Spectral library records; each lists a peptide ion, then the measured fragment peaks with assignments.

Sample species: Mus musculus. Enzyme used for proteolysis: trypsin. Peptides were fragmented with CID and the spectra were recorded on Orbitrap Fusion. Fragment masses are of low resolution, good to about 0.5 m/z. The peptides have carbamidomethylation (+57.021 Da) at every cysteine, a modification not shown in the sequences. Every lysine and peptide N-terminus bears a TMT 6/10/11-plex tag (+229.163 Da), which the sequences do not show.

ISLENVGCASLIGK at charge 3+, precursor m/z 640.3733
  376.39 / 0.168 y1
  415.43 / 0.030
  433.35 / 0.532 y2
  443.40 / 0.040
  463.43 / 0.020
  489.72 / 0.023
  504.50 / 0.021
  506.48 / 0.024
  510.91 / 0.026
  518.03 / 0.056 y8++
  519.43 / 0.032
  523.85 / 0.033
  529.35 / 0.079
  541.86 / 0.071
  542.86 / 0.021
  546.44 / 0.383 y3
  547.44 / 0.041 y3 isotope
  550.89 / 0.051
  551.84 / 0.063 b8++
  571.62 / 0.027
  578.52 / 0.029
  587.58 / 0.128 b9++
  596.16 / 0.040
  602.39 / 0.020
  607.61 / 0.038
  608.39 / 0.069
  610.20 / 0.036
  612.60 / 0.036
  615.75 / 0.032
  618.12 / 0.028
  619.02 / 0.283
  619.83 / 0.020
  620.46 / 0.027
  622.03 / 0.228 b10-H2O++
  624.26 / 0.107 y10++
  625.42 / 0.078
  626.53 / 0.033
  631.08 / 0.101 b10++
  659.61 / 0.036 y4
  672.31 / 0.024
  678.40 / 0.760 b11-H2O++
  679.08 / 0.038
  687.48 / 0.283 b11++
  696.16 / 0.084
  728.54 / 0.036 y5-H2O
  734.92 / 0.054
  743.31 / 0.077
  743.94 / 1.000 b12++
  744.81 / 0.139
  758.52 / 0.021
  760.42 / 0.039
  770.78 / 0.020
  771.82 / 0.049
  772.52 / 0.282 b13++
  773.21 / 0.036
  823.84 / 0.030
  867.50 / 0.023 b6-H2O
  873.49 / 0.042
  885.65 / 0.090 b6
  894.08 / 0.023
  913.50 / 0.021
  1020.65 / 0.034
  1242.84 / 0.022
  1373.88 / 0.024 b11
Reliability: 99%

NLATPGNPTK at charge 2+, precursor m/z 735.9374
  230.32 / 0.046
  316.32 / 0.016 a1
  344.34 / 0.116 b1
  376.39 / 0.059 y1
  419.47 / 0.024
  429.37 / 0.102 a2
  457.36 / 0.208 b2
  487.60 / 0.022
  500.47 / 0.035 a3
  527.87 / 0.031
  528.52 / 0.348 b3
  574.48 / 0.358 y3
  575.43 / 0.026 y3 isotope
  585.50 / 0.163
  587.70 / 0.021
  601.53 / 0.047 a4
  604.29 / 0.020
  611.44 / 0.030 b4-H2O
  612.67 / 0.025
  628.38 / 0.027
  629.51 / 0.753 b4
  671.67 / 0.029
  688.26 / 0.063
  696.63 / 0.026
  703.94 / 0.238
  705.07 / 0.110
  709.14 / 0.024
  710.41 / 0.015
  714.02 / 0.262
  718.12 / 0.146
  720.86 / 0.016
  721.46 / 0.035
  727.33 / 0.646 prec-H2O++
  745.73 / 0.046
  783.81 / 0.032
  824.60 / 0.022 y6-H2O
  825.67 / 0.017
  841.64 / 0.032
  842.59 / 1.000 y6
  843.33 / 0.145
  843.94 / 0.020
  869.58 / 0.034 a7
  870.46 / 0.020
  897.64 / 0.213 b7
  898.60 / 0.047 b7 isotope
  899.63 / 0.031
  943.63 / 0.332 y7
  944.63 / 0.023 y7 isotope
  995.09 / 0.016
  996.93 / 0.019
  1014.66 / 0.350 y8
  1015.42 / 0.016
  1024.72 / 0.021
  1095.77 / 0.078 b9
  1109.83 / 0.017
  1113.68 / 0.023
  1127.72 / 0.110 y9
  1241.75 / 0.089
  1296.01 / 0.016
  1296.68 / 0.016
  1312.86 / 0.036
  1313.87 / 0.165
  1315.80 / 0.099
  1316.90 / 0.101
Reliability: 99%

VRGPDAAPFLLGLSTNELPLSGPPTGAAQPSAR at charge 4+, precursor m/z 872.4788
  430.39 / 0.203 y4
  431.45 / 0.056 y4 isotope
  448.81 / 0.054 b7++
  527.11 / 0.299 y11++
  555.38 / 0.069 y12++
  558.38 / 0.038 y5
  571.09 / 0.054 b9++
  599.15 / 0.065
  627.53 / 0.080 b10++
  629.47 / 0.048 y6
  644.98 / 0.048
  656.99 / 0.277
  684.20 / 0.174 b11++
  689.12 / 0.045
  694.84 / 0.176
  695.62 / 0.040
  700.42 / 0.049 y7
  704.12 / 0.269 y15++
  704.82 / 0.051
  712.85 / 0.054
  715.42 / 0.054
  721.33 / 0.038
  727.18 / 0.077
  757.49 / 0.050 y8
  760.60 / 0.067 y16++
  769.20 / 0.284 b13++
  786.70 / 0.059
  793.65 / 0.158
  806.84 / 0.053
  842.92 / 0.066
  845.24 / 0.062
  846.28 / 0.039
  849.79 / 0.041
  852.29 / 0.048
  854.11 / 0.038
  854.96 / 0.040
  864.28 / 0.055
  902.26 / 0.039
  920.62 / 0.042
  953.95 / 0.075
  955.77 / 0.069 y10
  977.75 / 0.106
  978.52 / 0.047
  984.99 / 0.281 b17++
  985.68 / 0.094
  1014.32 / 0.071
  1019.96 / 0.045
  1033.29 / 0.093
  1041.42 / 1.000 b18++
  1042.21 / 0.372
  1052.67 / 0.174 y11
  1053.68 / 0.053 y11 isotope
  1109.68 / 0.111 y12
  1110.74 / 0.086 y12 isotope
  1146.62 / 0.188 b20++
  1190.20 / 0.167
  1190.84 / 0.072
  1210.27 / 0.075
  1218.78 / 0.608
  1406.83 / 0.081 y15
  1407.90 / 0.065 y15 isotope
  1465.93 / 0.049
  1483.81 / 0.259
  1529.99 / 0.048
Reliability: 99%

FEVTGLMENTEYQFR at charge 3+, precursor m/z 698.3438
  261.15 / 0.164
  322.33 / 0.440 y2
  323.36 / 0.085
  373.22 / 0.110
  376.31 / 0.097
  413.46 / 0.130
  439.02 / 0.287
  450.34 / 0.365 y3
  451.38 / 0.082 y3 isotope
  470.33 / 0.191
  504.71 / 0.168
  505.39 / 0.085
  506.37 / 0.082
  569.07 / 0.140 b8++
  601.21 / 0.158
  604.53 / 0.084
  605.40 / 0.195 b3
  608.47 / 0.089
  609.38 / 0.082
  613.35 / 0.713 y4
  614.38 / 0.280 y4 isotope
  667.79 / 0.160
  676.62 / 0.521 b10++
  677.99 / 0.177
  686.38 / 0.169
  687.02 / 0.242
  689.86 / 0.093
  721.52 / 0.167
  722.43 / 0.100
  731.73 / 0.172
  732.49 / 0.299
  740.75 / 0.104
  741.43 / 0.175
  742.45 / 0.372 y5
  743.49 / 0.260
  763.51 / 0.317 b5
  764.45 / 0.187 b5 isotope
  813.96 / 0.123
  822.69 / 0.138 b12++
  825.46 / 0.089 y6-H2O
  843.46 / 0.185 y6
  844.31 / 0.083 y6 isotope
  875.64 / 0.103
  876.57 / 1.000 b6
  877.55 / 0.841
  878.63 / 0.088
  886.95 / 0.129
  939.59 / 0.184
  940.49 / 0.331
  941.46 / 0.103
  957.53 / 0.204 y7
  958.49 / 0.259
  960.31 / 0.350 b14++
  961.35 / 0.075
  1007.63 / 0.353 b7
  1008.65 / 0.333
  1068.60 / 0.162 y8-H2O
  1069.61 / 0.231
  1070.55 / 0.082
  1086.61 / 0.120 y8
  1087.63 / 0.113
  1136.75 / 0.147 b8
  1137.65 / 0.141
  1250.74 / 0.073 b9
Reliability: 99%

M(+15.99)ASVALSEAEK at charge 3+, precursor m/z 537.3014
  301.38 / 0.047
  326.21 / 0.146
  340.00 / 0.121
  348.36 / 0.054
  374.78 / 0.051
  375.44 / 0.068
  376.44 / 0.237 y1
  377.24 / 0.115
  390.34 / 0.038
  396.69 / 0.519 y5++
  397.49 / 0.421
  401.99 / 0.100
  406.16 / 0.043
  409.75 / 0.052
  439.20 / 0.192
  440.04 / 0.075
  443.43 / 0.045
  444.55 / 0.064
  448.28 / 0.057 b2
  453.68 / 0.620 y6++ or b7++
  485.22 / 0.082
  496.92 / 0.244
  497.88 / 0.057
  504.25 / 0.054
  505.36 / 0.251 y2
  506.19 / 0.123
  508.23 / 0.044
  509.60 / 0.178
  515.64 / 0.038
  516.59 / 0.386
  518.13 / 1.000 b8++
  525.84 / 0.127
  526.46 / 0.063
  528.25 / 0.132
  529.10 / 0.151
  532.13 / 0.449
  545.73 / 0.076
  553.22 / 0.163 b9++
  553.88 / 0.270
  570.95 / 0.064
  576.56 / 0.466 y3
  577.50 / 0.149 y3 isotope
  595.93 / 0.035
  605.49 / 0.049
  618.30 / 0.168 b10++
  619.12 / 0.036
  626.85 / 0.054
  630.49 / 0.035
  633.41 / 0.036
  635.47 / 0.045
  637.06 / 0.037
  678.46 / 0.051
  679.45 / 0.078
  682.59 / 0.184
  687.53 / 0.036
  688.64 / 0.037
  697.48 / 0.108
  705.46 / 0.236 y4 or b5
  706.65 / 0.208
  728.35 / 0.034
  818.59 / 0.063 b6
  869.47 / 0.045
  882.59 / 0.035
  920.63 / 0.045
Reliability: 99%